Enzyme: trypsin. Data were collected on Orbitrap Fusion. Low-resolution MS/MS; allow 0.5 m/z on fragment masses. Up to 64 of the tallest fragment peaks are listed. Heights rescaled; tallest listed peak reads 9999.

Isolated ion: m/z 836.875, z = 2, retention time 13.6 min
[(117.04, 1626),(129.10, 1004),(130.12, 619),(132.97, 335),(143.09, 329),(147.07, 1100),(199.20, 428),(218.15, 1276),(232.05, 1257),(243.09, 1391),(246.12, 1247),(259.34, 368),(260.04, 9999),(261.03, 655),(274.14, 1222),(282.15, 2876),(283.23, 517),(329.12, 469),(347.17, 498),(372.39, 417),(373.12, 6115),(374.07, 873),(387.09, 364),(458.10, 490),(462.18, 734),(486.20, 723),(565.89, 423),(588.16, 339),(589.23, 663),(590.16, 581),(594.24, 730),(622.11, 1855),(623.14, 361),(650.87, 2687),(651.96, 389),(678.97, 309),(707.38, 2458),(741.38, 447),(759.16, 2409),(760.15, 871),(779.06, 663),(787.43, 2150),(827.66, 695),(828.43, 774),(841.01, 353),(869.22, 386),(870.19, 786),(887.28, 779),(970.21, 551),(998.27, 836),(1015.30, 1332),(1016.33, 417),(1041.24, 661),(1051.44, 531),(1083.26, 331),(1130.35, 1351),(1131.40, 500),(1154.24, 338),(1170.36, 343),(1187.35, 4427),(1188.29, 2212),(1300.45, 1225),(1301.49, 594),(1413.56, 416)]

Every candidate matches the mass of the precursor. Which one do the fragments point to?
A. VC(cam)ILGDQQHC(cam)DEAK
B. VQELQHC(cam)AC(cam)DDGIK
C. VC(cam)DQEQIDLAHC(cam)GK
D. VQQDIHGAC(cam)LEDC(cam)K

Best fit: A
The b and y ions that match come to 21 for A, 6 for B, 8 for C and 2 for D.

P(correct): 99%
Assigned peaks: 129.10 [y1-H2O], 147.07 [y1], 218.15 [y2], 232.05 [a2], 260.04 [b2], 329.12 [y3-H2O], 347.17 [y3], 373.12 [b3], 374.07 [b3 isotope], 458.10 [a4], 462.18 [y4], 486.20 [b4], 594.24 [y10^2+], 622.11 [y5], 623.14 [y5 isotope], 650.87 [y11^2+], 707.38 [y12^2+], 759.16 [y6], 760.15 [y6 isotope], 787.43 [y13^2+], 869.22 [y7-H2O], 870.19 [y7-NH3], 887.28 [y7], 998.27 [y8-NH3], 1015.30 [y8], 1016.33 [y8 isotope], 1051.44 [b9], 1130.35 [y9], 1131.40 [y9 isotope], 1170.36 [y10-NH3], 1187.35 [y10], 1188.29 [y10 isotope], 1300.45 [y11], 1301.49 [y11 isotope], 1413.56 [y12]